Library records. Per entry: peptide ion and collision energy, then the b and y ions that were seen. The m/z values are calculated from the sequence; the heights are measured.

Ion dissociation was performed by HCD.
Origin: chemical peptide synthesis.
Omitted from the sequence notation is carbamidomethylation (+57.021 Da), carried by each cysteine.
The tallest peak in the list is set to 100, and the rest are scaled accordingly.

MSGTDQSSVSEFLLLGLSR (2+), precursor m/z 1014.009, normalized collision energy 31
175.119	12	y1+
219.080	11	b2+
262.151	18	y2+
276.101	7	b3+
375.235	5	y3+
377.149	8	b4+
432.257	64	y4+
492.176	10	b5+
545.341	40	y5+
658.425	38	y6+
707.266	5	b7+
771.509	18	y7+
794.299	4	b8+
918.577	35	y8+
1047.620	23	y9+
1134.652	100	y10+
1233.720	35	y11+
1320.752	50	y12+
1407.784	58	y13+
1535.843	16	y14+
1650.870	9	y15+
1808.939	4	y17+

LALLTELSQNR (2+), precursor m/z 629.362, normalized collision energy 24
175.119	2	y1+
185.128	27	b2+
289.162	7	y2+
298.213	55	b3+
411.297	17	b4+
417.220	11	y3+
424.217	4	y7++
480.759	5	y8++
504.252	38	y4+
512.344	6	b5+
537.301	20	y9++
572.820	2	y10++
617.337	28	y5+
641.387	13	b6+
746.379	36	y6+
754.471	7	b7+
841.503	2	b8+
847.427	100	y7+
960.511	42	y8+
1073.595	16	y9+
1144.632	3	y10+

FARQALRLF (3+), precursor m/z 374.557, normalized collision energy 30
166.086	4	y1+
219.113	1	b2+
252.140	1	b4++
279.170	2	y2+
375.214	4	b3+
422.251	6	b7++
435.271	8	y3+
452.280	17	y7++
487.798	100	y8++
503.272	2	b4+
548.355	9	y4+
574.310	2	b5+
619.393	6	y5+
747.451	5	y6+

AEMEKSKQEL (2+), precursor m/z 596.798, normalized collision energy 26
132.102	6	y1+
201.087	55	b2+
332.127	11	b3+
389.203	9	y3+
461.170	14	b4+
466.729	12	b8++
496.758	100	y8++
531.250	63	b9++
561.279	22	y9++
604.330	31	y5+
732.425	25	y6+
804.392	24	b7+
861.468	37	y7+
932.451	21	b8+
992.508	47	y8+

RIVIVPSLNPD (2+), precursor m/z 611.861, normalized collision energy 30
231.098	100	y2+
345.140	7	y3+
369.261	1	b3+
482.345	4	b4+
581.413	25	b5+
642.309	6	y6+
765.498	10	b7+
878.582	19	b8+
992.625	67	b9+

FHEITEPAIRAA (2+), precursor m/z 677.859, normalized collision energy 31
285.135	100	b2+
317.193	4	y3+
414.177	68	b3+
430.277	2	y4+
501.314	1	y5+
527.261	11	b4+
597.817	2	b10++
598.367	48	y6+
604.325	42	y11++
628.309	4	b5+
727.410	13	y7+
757.352	7	b6+
828.457	50	y8+
925.441	2	b8+
941.541	50	y9+
1070.584	88	y10+

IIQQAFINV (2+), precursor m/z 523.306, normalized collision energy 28
118.086	45	y1+
227.175	91	b2+
232.129	79	y2+
345.213	14	y3+
355.234	14	b3+
483.293	14	b4+
554.330	53	b5+
701.398	79	b6+
814.482	23	b7+
819.436	100	y7+
928.525	21	b8+
932.520	23	y8+

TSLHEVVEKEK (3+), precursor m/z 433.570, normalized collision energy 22
147.113	7	y1+
189.087	31	b2+
202.629	2	y3++
267.150	3	y4++
276.155	4	y2+
284.640	5	b5++
316.684	11	y5++
334.174	9	b6++
366.219	9	y6++
383.708	4	b7++
404.250	7	y3+
430.740	7	y7++
439.230	4	b4+
448.230	1	b8++
499.269	51	y8++
512.277	1	b9++
533.293	23	y4+
555.811	100	y9++
568.273	9	b5+
576.798	8	b10++
599.327	77	y10++
632.361	16	y5+
667.341	12	b6+
731.430	4	y6+
766.409	2	b7+
860.472	6	y7+
895.452	1	b8+

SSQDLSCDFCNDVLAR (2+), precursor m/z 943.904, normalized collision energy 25
175.071	1	b2+
175.119	10	y1+
246.156	20	y2+
303.130	4	b3+
359.240	25	y3+
418.157	30	b4+
458.309	8	y4+
531.241	17	b5+
573.336	5	y5+
618.273	7	b6+
635.271	1	y10++
678.787	1	y11++
687.378	10	y6+
735.329	5	y12++
778.304	1	b7+
847.409	25	y7+
856.872	12	y14++
893.331	4	b8+
900.388	2	y15++
994.477	21	y8+
1040.399	4	b9+
1109.504	28	y9+
1200.430	1	b10+
1269.535	45	y10+
1356.567	100	y11+
1429.500	1	b12+
1469.651	17	y12+
1528.568	5	b13+
1584.678	17	y13+
1641.652	2	b14+

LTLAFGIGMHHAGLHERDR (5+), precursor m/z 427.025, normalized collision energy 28
175.119	23	y1+
215.139	19	b2+
223.627	4	y3++
328.223	5	b3+
356.678	1	y5++
364.188	9	y9+++
399.260	13	b4+
409.875	55	y10+++
441.731	9	y7++
453.555	7	y11+++
472.562	100	y12+++
477.249	42	y8++
510.257	18	y13+++
529.264	51	y14+++
545.779	79	y9++
578.286	27	y15+++
601.966	8	y16+++
603.350	4	b6+
614.308	32	y10++
679.828	6	y11++
708.339	46	y12++
764.881	4	y13++
793.392	20	y14++